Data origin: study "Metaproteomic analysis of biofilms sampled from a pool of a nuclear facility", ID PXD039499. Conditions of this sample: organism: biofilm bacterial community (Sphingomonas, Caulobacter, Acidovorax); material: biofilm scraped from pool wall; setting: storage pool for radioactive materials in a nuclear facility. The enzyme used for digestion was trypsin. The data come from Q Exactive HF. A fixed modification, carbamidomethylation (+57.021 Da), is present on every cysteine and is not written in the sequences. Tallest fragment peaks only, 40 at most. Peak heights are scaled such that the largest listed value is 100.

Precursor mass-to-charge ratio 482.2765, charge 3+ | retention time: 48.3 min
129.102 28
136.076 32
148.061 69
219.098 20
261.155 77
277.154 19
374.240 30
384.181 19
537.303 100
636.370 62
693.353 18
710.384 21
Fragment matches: y2 +NK at 261.155, y3 +L at 374.240, y4 +Y at 537.303, y5 +V at 636.370, b7 at 710.384, y1-H2O at 129.102, b7-NH3 at 693.353, int(YL) at 277.154, imm Y at 136.076
Best match: TPGQVLNVVYLNK
Certainty: 0.90
Competing matches: SPGQVLNIVYLNK 0.10
The fragments do not clearly separate these candidates.
Monoisotopic mass: 1443.8086 Da
Precursor mass error: -0.6 ppm
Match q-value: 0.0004
Order not shown by the fragments: T1-N7, N12-K13